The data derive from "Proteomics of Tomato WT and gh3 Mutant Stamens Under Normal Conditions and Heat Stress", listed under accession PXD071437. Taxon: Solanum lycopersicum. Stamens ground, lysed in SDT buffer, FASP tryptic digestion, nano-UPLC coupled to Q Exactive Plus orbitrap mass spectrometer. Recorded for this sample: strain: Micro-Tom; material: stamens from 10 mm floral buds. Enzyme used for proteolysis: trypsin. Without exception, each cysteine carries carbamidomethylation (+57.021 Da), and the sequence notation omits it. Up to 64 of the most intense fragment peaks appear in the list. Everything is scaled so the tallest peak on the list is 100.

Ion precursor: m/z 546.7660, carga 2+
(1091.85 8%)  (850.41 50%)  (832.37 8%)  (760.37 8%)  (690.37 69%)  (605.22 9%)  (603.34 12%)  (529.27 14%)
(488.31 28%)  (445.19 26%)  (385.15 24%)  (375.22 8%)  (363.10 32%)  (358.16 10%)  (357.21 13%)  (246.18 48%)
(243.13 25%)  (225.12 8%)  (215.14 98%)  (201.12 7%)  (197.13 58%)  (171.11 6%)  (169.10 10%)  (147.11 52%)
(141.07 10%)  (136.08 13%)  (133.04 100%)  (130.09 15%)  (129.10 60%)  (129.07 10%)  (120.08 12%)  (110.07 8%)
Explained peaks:
| m/z | ion |
|---|---|
| 129.10 | y1-H2O |
| 130.09 | y1-NH3 |
| 133.04 | imm(C(cam)) |
| 147.11 | y1 |
| 215.14 | a2 |
| 225.12 | b2-H2O |
| 243.13 | b2 |
| 246.18 | y2 |
| 357.21 | y3-H2O |
| 358.16 | internal DLE |
| 363.10 | internal CSD |
| 375.22 | y3 |
| 385.15 | b3-H2O |
| 445.19 | internal SDLE |
| 488.31 | y4 |
| 603.34 | y5 |
| 605.22 | b5 |
| 690.37 | y6 |
| 850.41 | y7 |
Leading candidate: ELCSDLEVK
Assignment confidence: confident, 99%
Modified residues: only the fixed ones | Precursor mass error: +0.5 ppm | Intensity explained: 80% | Bond coverage: 7 of 8 | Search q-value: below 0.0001 | From protein: WIT1/2 N-terminal helical bundle domain-containing protein (LOC101256605, A0A3Q7I6K7) | Protein's organism: Solanum lycopersicum | Order not fixed by the main ion series: E1-L2